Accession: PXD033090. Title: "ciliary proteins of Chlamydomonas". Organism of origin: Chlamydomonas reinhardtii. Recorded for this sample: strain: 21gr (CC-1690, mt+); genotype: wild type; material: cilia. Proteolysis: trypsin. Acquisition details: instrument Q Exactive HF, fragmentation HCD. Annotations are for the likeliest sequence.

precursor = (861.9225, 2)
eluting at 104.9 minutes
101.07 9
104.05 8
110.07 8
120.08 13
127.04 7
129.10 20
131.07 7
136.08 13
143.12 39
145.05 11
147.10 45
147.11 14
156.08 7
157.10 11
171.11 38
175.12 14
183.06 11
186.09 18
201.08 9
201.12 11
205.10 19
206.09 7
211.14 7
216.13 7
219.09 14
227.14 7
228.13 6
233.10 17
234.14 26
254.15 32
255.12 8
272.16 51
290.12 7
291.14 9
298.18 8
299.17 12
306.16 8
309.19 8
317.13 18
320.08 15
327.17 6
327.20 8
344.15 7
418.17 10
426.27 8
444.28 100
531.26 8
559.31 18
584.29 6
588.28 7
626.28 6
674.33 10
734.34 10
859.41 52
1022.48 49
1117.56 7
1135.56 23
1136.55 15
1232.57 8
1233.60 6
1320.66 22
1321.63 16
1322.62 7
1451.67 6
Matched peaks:
101.07 → Imm-Q
104.05 → Imm-M
129.10 → y1-H2O
136.08 → Imm-Y
143.12 → a2
147.11 → y1
171.11 → b2
186.09 → GQ internal
201.12 → VT internal
205.10 → TM-CO internal
211.14 → PL internal
216.13 → y2-H2O
233.10 → TM internal
234.14 → y2
254.15 → b3-H2O
272.16 → b3
290.12 → TMG internal
298.18 → PLS internal
299.17 → GQL internal
317.13 → MGQ internal
418.17 → TMGQ internal
426.27 → y4-H2O
444.28 → y4
559.31 → y5
588.28 → b6
674.33 → y6
859.41 → y8
1022.48 → y9
1117.56 → y10-H2O
1135.56 → y10
1451.67 → y13
Putative peptide: AVTMGQLYGQDDPLSK [high, 99%]
Modifications: none; Chemical formula: C74H119N19O26S; Calculated monoisotopic mass: 1721.8294 Da; Precursor error: +0.6 ppm; Explained intensity: 65%; From protein: Uncharacterized protein (CHLRE_12g555950v5, A0A2K3D5V4); Residues: 2276-2291; Species: Chlamydomonas reinhardtii; Residues the ladder does not order: A1-V2, M4-Q6, G9-Q10, P13-L14